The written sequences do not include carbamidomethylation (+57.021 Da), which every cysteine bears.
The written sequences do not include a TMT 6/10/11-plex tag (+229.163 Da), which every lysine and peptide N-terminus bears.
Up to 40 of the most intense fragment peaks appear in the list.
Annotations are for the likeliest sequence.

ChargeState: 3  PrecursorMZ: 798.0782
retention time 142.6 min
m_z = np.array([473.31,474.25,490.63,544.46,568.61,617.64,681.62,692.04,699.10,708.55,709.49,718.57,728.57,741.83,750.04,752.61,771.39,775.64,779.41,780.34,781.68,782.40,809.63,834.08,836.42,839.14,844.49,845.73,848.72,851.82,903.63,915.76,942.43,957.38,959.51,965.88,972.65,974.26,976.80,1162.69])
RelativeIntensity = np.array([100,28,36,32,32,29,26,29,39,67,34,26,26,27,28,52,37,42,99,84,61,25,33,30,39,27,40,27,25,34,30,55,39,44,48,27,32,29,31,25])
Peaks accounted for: 844.49 is y8, 959.51 is y9, 851.82 is y16^2, 1162.69 is b8, 617.64 is b9^2, 965.88 is b16^2, 708.55 is b11-18^2 or y13^2
Top hit: FGPCATLWASLDPVSVDTAR
Conf.: 90%
Competing matches: none in contention
Matched intensity: 17%
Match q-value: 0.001
Protein's organism: Homo sapiens
Observed mass: 2391.213 Da
Residues the ladder does not order: F1-C4, A5-W8, S10-L11, P13-V16, D17-R20

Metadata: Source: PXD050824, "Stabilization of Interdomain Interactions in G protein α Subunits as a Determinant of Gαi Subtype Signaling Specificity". Organism(s): Homo sapiens. The proteins had been digested by trypsin. The spectra come from Orbitrap Fusion, and fragmentation was by CID. MS2 resolution: low (0.5 m/z tolerance).